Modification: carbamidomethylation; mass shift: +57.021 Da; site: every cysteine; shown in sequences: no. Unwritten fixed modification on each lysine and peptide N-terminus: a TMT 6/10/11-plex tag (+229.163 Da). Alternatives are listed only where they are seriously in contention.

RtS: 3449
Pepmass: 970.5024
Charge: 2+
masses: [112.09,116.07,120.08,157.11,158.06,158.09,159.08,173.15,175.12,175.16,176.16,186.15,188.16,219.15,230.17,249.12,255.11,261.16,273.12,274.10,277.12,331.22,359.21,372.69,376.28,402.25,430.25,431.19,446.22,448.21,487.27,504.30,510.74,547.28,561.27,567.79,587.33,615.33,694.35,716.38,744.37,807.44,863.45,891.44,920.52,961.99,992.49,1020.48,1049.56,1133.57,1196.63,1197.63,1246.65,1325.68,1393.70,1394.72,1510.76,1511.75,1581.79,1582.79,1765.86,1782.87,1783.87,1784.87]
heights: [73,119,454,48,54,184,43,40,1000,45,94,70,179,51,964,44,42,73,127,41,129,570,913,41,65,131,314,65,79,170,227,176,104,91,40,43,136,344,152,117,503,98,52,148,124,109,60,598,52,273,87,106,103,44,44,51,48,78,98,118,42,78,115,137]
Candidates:
1) EAGQEFEIIFVSADR, firm, 99%
Modifications: only the fixed ones
Matched intensity: 83%
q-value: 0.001
Peak assignments:
| m/z | ion |
|---|---|
| 175.12 | y1 |
| 448.21 | y4 |
| 547.28 | y5 |
| 694.35 | y6 |
| 807.44 | y7 |
| 920.52 | y8 |
| 1049.56 | y9 |
| 1196.63 | y10 |
| 1325.68 | y11 |
| 1510.76 | y13 |
| 1581.79 | y14 |
| 359.21 | b1 |
| 430.25 | b2 |
| 487.27 | b3 |
| 615.33 | b4 |
| 744.37 | b5 |
| 891.44 | b6 |
| 1020.48 | b7 |
| 1133.57 | b8 |
| 1246.65 | b9 |
| 157.11 | y1-H2O |
| 158.09 | y1-NH3 |
| 273.12 | y2-NH3 |
| 431.19 | y4-NH3 |
| 331.22 | a1 |
| 402.25 | a2 |
| 587.33 | a4 |
| 716.38 | a5 |
| 863.45 | a6 |
| 992.49 | a7 |
| 961.99 | parent-NH3^2+ |
| 159.08 | SA internal |
| 249.12 | EF-CO internal |
| 261.16 | IF internal |
| 274.10 | SAD internal |
| 277.12 | EF internal |
| 112.09 | imm R-NH3 |
| 120.08 | imm F |
| 230.17 | tag ion |
| 1197.63 | y10 iso1 |
| 1582.79 | y14 iso1 |

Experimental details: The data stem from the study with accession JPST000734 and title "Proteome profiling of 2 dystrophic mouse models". The origin of the sample is Mus musculus. Sample conditions: strain: C57BL/6 background; material: tibialis anterior muscle; health: mixed: healthy and Duchenne muscular dystrophy models; time: 16 weeks of age; multiplexed genotypes: wild type, mdx, mdx52 (3 mice each); fraction: IEF fraction 13. Protease used: trypsin. MS/MS on Q Exactive, fragmentation by HCD.